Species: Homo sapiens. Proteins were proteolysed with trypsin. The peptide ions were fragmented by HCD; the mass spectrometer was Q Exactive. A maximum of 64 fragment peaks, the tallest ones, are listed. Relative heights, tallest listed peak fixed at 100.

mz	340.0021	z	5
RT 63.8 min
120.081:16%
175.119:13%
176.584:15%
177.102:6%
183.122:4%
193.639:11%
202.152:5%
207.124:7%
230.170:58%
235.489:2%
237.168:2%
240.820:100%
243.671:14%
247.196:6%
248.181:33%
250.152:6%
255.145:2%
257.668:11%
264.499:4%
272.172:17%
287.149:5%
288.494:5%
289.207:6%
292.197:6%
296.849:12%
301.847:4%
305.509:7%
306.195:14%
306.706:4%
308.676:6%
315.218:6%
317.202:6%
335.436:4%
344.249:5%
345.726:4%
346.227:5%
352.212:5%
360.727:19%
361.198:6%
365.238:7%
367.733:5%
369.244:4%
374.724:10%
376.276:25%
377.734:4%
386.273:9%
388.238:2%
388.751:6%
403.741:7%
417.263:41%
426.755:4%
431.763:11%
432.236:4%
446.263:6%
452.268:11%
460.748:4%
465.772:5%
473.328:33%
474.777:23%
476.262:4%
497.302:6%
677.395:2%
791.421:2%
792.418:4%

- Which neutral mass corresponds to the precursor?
  Taking the proton mass 1.00728 off the m/z and then multiplying by 5 gives 1694.974 Da.

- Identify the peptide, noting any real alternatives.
  [+229.1629]-RQPHN[+0.9840]GFRPK[+229.1629] (confidence 0.99)

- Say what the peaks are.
  376.28 y1, 473.33 y2, 237.17 y2++, 315.22 y3++, 388.75 y4++, 417.26 y5++, 474.78 y6++, 386.27 b1, 193.64 b1++, 257.67 b2++, 306.20 b3++, 374.72 b4++, 250.15 b4+++, 432.24 b5++, 288.49 b5+++, 460.75 b6++, 306.71 y3-NH3++, 497.30 b2-NH3, 361.20 GFR internal, 120.08 F immonium, 230.17 tag ion

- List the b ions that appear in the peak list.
  b1, b2, b3, b4, b5 and b6.

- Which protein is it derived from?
  SPATS2-like protein (SPATS2L, Q9NUQ6), residues 473 to 482.

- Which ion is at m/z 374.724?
  m/z: 374.724 | Ion: b4++ | Description: the first 4 residues (RQPH), charge 2+